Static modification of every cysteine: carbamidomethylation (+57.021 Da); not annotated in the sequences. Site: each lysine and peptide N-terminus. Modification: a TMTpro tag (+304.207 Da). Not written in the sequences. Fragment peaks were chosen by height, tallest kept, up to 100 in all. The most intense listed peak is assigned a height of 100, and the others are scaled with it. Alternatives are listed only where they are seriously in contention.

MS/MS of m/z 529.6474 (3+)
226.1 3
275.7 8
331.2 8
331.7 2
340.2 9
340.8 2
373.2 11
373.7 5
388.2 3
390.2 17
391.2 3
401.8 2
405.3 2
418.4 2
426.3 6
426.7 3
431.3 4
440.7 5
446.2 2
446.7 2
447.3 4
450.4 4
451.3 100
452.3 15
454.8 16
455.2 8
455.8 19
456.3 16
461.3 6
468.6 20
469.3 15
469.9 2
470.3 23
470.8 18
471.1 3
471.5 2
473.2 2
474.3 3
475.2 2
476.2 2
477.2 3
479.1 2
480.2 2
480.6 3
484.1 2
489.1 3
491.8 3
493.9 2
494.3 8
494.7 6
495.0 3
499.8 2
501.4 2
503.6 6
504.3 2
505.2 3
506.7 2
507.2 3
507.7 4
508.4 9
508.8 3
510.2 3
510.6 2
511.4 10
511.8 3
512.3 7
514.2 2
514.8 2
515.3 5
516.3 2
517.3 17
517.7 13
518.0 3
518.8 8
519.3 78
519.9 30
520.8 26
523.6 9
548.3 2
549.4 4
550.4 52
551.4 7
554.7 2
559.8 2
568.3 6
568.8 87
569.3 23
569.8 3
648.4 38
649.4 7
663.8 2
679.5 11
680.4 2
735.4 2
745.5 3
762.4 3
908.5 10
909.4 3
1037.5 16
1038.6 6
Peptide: ITEPYEVK
Assignment confidence: almost certain
Lower-ranked matches: none found
Mods: only the fixed ones | Molecular formula: C61[13C]14H121N11[15N]4O21 | Theoretical neutral mass: 1585.9213 Da | Matched intensity: 52% | Cleavages seen: 6 of 7 | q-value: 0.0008 | From protein: 4-hydroxyphenylpyruvate dioxygenase (KY5_3070c, A0A291Q949) | Residues: 128-135 | Organism: Streptomyces formicae | Precursor neutral mass: 1585.920 Da | Cleavage: one end was not made by the enzyme
Peak assignments: 340.2 (y3²⁺) | 373.2 (b4²⁺) | 418.4 (b1) | 451.3 (y1) | 452.3 (y1 iso1) | 454.8 (b5²⁺) | 470.3 (y5²⁺) | 501.4 (b2-H2O) | 519.3 (b6²⁺) | 550.4 (y2) | 551.4 (y2 iso1) | 568.8 (b7²⁺) | 648.4 (b3) | 649.4 (b3 iso1) | 679.5 (y3) | 680.4 (y3 iso1) | 745.5 (b4) | 908.5 (b5) | 909.4 (b5 iso1) | 1037.5 (b6) | 1038.6 (b6 iso1)

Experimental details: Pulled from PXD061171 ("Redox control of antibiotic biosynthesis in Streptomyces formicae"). The specimen is from Streptomyces formicae. Conditions of this sample: material: whole-cell biomass; medium: SFM agar; time: 5 days growth. Digestion: trypsin. Measured on Orbitrap Eclipse (CID). Fragments were measured at unit resolution, so match them within 0.5 m/z.